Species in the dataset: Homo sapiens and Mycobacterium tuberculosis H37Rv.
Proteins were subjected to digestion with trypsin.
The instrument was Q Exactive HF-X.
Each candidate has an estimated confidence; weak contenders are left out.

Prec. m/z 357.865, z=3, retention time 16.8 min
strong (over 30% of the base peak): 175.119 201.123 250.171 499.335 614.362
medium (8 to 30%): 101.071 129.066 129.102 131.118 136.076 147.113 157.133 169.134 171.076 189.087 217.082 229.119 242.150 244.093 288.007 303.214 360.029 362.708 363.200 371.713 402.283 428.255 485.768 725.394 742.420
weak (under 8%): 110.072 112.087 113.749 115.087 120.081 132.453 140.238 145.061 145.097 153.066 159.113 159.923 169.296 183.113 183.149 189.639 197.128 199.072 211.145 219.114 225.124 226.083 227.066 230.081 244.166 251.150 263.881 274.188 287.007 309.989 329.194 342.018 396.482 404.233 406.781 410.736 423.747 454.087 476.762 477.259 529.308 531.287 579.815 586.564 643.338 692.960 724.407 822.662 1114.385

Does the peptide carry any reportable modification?
No, none.

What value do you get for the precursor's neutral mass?
Taking the proton mass 1.00728 off the m/z and then multiplying by 3 gives 1070.573 Da.

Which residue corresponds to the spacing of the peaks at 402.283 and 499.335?
The residue mass of proline (P) is 97.053, which matches the gap of 97.052.

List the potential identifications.
1. TDLQDPVKR | 0.99

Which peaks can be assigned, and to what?
499.335 y4
201.123 int. DL-CO
250.171 y4²⁺
614.362 y5
175.119 y1
363.200 y6-NH3²⁺
362.708 y6-H2O²⁺
742.420 y6
101.071 imm(Q)
217.082 b2
189.087 a2
428.255 y7²⁺
485.768 y8²⁺
402.283 y3
303.214 y2
244.093 int. QD
229.119 int. DL
242.150 int. LQ
725.394 y6-NH3
371.713 y6²⁺
169.134 int. PV-CO
724.407 y6-H2O
199.072 b2-H2O
112.087 imm(R-NH3)
477.259 y8-NH3²⁺
476.762 y8-H2O²⁺
197.128 int. PV

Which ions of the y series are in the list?
y1, y2, y3, y4, y5, y6, y7 and y8.

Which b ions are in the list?
b2.

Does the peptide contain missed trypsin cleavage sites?
Yes: after K8 (1 in all).

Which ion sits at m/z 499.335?
Peak m/z 499.335 -> y4: the last 4 residues (PVKR), charge 1+.